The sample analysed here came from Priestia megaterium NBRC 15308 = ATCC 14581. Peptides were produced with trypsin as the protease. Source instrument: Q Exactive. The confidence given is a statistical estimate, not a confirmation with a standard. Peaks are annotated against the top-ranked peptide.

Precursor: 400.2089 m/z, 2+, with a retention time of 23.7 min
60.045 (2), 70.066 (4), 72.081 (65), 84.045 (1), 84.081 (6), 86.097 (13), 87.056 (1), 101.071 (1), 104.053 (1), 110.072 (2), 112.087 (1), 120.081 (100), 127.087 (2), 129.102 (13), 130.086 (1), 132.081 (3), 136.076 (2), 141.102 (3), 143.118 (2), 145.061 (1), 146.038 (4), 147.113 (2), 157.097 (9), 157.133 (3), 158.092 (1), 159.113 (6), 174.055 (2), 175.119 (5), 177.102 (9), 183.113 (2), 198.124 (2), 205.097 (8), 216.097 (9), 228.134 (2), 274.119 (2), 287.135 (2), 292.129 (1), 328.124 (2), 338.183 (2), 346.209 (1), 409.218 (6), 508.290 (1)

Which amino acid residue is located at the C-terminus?
R, that is, arginine.

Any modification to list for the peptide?
No.

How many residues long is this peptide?
It contains 7 residues.

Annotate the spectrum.
F immonium = 120.08; V immonium = 72.08; a(2) = 177.10; b(2) = 205.10; y(3) = 409.22; y(1) = 175.12; b(3)-H2O = 274.12; Y immonium = 136.08; S immonium = 60.05; y(2) = 338.18; b(3) = 292.13; y(1)-NH3 = 158.09; y(4) = 508.29; R-NH3 immonium = 112.09; internal GS = 145.06

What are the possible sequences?
FGSVAYR [near certain, 99%]

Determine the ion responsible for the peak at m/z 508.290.
The ion y(4) gives the peak at m/z 508.290; it corresponds to the last 4 residues (VAYR), charge 1+.

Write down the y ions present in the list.
y1, y2, y3 and y4.

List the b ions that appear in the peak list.
b2 and b3.

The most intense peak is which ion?
The m/z 120.081 peak is F immonium, meaning the immonium ion of phenylalanine.